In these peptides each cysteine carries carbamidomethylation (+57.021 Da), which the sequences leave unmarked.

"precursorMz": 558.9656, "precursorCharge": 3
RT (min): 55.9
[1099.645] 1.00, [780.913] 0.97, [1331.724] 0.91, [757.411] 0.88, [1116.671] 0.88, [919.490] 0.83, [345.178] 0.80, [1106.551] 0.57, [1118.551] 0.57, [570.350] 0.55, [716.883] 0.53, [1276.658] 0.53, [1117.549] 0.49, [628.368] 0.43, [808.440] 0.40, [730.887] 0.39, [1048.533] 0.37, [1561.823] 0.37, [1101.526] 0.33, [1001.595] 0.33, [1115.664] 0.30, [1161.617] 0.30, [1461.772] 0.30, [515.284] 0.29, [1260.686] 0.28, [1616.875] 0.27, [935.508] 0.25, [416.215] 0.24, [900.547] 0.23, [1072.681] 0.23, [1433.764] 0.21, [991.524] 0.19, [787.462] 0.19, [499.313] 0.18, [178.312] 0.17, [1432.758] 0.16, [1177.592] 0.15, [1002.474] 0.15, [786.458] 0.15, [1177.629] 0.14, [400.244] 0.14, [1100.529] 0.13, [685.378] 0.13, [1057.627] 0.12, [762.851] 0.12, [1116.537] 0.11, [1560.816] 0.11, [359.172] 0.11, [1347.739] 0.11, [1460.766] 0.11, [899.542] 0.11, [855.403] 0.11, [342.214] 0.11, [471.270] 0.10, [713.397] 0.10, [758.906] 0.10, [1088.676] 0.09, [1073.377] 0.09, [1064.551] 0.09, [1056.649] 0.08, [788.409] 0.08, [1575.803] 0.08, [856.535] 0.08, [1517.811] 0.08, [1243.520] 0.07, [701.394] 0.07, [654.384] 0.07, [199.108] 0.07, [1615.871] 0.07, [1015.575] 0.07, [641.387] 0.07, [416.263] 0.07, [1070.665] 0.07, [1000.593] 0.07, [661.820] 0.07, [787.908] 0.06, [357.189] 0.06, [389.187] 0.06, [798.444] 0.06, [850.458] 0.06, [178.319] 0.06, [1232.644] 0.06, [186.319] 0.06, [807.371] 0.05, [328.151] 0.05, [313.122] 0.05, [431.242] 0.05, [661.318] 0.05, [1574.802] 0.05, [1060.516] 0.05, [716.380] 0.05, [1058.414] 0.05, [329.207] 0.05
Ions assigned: b_2 (199.108), b_3 (328.151), c_3 (345.178), z_3 (400.244), c_4 (416.215), y_3 (416.263), z_4 (499.313), c_5 (515.284), z_5 (570.350), c_6 (628.368), z_6 (685.378), y_6 (701.394), c_13^2+ (716.883), z_13^2+ (730.887), c_7 (757.411), c_14^2+ (780.913), y_7 (798.444), z_8 (919.490), y_8 (935.508), c_9 (991.524), z_9 (1048.533), y_9 (1064.551), c_10 (1106.551), z_10 (1161.617), c_11 (1177.592), y_10 (1177.629), z_11 (1260.686), c_12 (1276.658), z_12 (1331.724), y_12 (1347.739), c_13 (1432.758), c_13 13C (1433.764), z_13 (1460.766), z_13+H (1461.772), c_14 (1560.816)
Assignment: TPEAVIEHPDAVRQL
How sure: very strong
Modifications: none; Monoisotopic mass: 1673.8737 Da; Mass error: +0.8 ppm; Matched intensity: 55%; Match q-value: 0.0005; Protein match: S-methylmethionine--homocysteine S-methyltransferase BHMT2 (BHMT2, Q9H2M3); Location: 45-59; Species: Homo sapiens; Observed mass: 1673.875 Da

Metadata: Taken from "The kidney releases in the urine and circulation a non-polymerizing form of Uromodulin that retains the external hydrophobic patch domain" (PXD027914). The sample under study is from Homo sapiens. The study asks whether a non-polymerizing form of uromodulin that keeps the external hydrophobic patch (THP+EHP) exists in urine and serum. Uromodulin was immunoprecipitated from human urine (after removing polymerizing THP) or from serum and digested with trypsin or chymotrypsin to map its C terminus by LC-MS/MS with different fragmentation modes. Sample details: method: Orbitrap Fusion Lumos, chymotrypsin digest, EThcD. The protein sample was treated with chymotrypsin for digestion. The peptide ions were fragmented by EThcD.